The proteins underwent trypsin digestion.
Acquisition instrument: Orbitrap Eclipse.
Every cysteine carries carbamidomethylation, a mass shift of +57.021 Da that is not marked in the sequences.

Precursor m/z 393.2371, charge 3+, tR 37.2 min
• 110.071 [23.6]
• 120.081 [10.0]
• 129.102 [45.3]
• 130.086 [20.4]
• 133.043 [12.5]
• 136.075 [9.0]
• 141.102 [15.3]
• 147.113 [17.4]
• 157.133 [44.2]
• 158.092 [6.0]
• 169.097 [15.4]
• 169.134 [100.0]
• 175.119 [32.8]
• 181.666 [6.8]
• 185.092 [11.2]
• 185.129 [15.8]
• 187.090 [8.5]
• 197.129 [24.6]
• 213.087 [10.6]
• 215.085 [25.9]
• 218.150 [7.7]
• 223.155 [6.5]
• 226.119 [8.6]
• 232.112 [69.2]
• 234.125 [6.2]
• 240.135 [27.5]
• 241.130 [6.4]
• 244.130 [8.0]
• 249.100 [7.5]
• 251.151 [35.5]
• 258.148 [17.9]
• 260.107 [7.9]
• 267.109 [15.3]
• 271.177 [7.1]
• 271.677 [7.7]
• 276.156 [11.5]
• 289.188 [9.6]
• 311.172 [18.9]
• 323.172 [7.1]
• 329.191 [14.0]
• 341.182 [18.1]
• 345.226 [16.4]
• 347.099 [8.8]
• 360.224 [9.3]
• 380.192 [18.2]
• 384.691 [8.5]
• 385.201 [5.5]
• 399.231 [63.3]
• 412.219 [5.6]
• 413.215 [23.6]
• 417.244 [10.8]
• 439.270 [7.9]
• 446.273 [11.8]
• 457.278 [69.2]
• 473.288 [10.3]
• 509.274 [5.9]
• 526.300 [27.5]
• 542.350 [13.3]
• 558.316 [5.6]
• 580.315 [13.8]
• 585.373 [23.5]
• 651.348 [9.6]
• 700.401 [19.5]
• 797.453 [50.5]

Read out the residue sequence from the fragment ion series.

Precursor record: m/z 393.2371 | charge 3+ | neutral mass 1176.689 Da.

The y ladder begins at 19.018 (water plus a proton) and is read from the C-terminus:
y1 147.113: +128.095 = K
y2 218.150: +71.037 = A
y3 289.188: +71.038 = A
y4 360.224: +71.036 = A
y5 457.278: +97.054 = P
y6 585.373: +128.095 = K
y7 700.401: +115.028 = D
y8 797.453: +97.052 = P
What is left from the last y ion to MH+: 380.24 = a gap, left open

So far the sequence reads <gap 380.24>PDKPAAAK, with masses in place of the unread parts.

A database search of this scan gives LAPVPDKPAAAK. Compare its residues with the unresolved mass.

380.24 Da is LAPV, whose residues add up to 380.242.
The peptide's calculated mass is 1176.687 Da.

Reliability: 0.99
Identified fragments: y_1-H2O = 129.10, y_1-NH3 = 130.09, y_1 = 147.11, a_2 = 157.13, b_2 = 185.13, y_2 = 218.15, internal PAA = 240.14, y_3-H2O = 271.18, y_3 = 289.19, internal PAAA = 311.17, internal PDK = 341.18, y_4 = 360.22, y_8++ = 399.23, internal DKPA = 412.22, y_5 = 457.28, internal PDKPA = 509.27, internal PDKPAA = 580.32, y_6 = 585.37, y_7 = 700.40, y_8 = 797.45